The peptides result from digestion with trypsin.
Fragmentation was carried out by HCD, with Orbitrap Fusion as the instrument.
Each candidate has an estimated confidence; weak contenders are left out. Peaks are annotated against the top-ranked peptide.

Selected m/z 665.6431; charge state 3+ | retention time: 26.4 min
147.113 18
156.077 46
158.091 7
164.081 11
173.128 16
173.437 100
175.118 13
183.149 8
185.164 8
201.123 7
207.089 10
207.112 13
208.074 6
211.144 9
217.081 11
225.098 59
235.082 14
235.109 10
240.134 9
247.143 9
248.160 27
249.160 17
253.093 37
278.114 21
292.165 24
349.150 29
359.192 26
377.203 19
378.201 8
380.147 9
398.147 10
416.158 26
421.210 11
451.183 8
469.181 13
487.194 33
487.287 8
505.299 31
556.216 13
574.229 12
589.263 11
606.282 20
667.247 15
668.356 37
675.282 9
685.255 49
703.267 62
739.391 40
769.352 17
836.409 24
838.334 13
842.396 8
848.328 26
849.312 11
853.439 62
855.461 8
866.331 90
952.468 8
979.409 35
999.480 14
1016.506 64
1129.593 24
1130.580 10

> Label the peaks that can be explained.
147.113 is y1; 207.112 is int(YA-CO); 217.081 is int(SE); 225.098 is a2; 235.082 is b2-H2O; 235.109 is int(YA); 248.160 is y2; 253.093 is b2; 278.114 is int(YN); 292.165 is int(YK); 349.150 is int(YNA); 359.192 is y3-H2O; 377.203 is y3; 380.147 is int(SEY); 398.147 is b3-H2O; 416.158 is b3; 421.210 is int(YKE); 451.183 is int(YASE); 469.181 is b4-H2O; 487.194 is b4; 487.287 is y4-H2O; 505.299 is y4; 556.216 is b5-H2O; 574.229 is b5; 668.356 is y5; 685.255 is b6-H2O; 703.267 is b6; 739.391 is y6; 836.409 is y7-NH3; 838.334 is a7; 848.328 is b7-H2O; 849.312 is b7-NH3; 853.439 is y7; 866.331 is b7; 979.409 is b8; 999.480 is y8-NH3; 1016.506 is y8; 1129.593 is y9

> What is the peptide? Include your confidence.
N[Deamidated]HYASEYIYNAYKETK, confident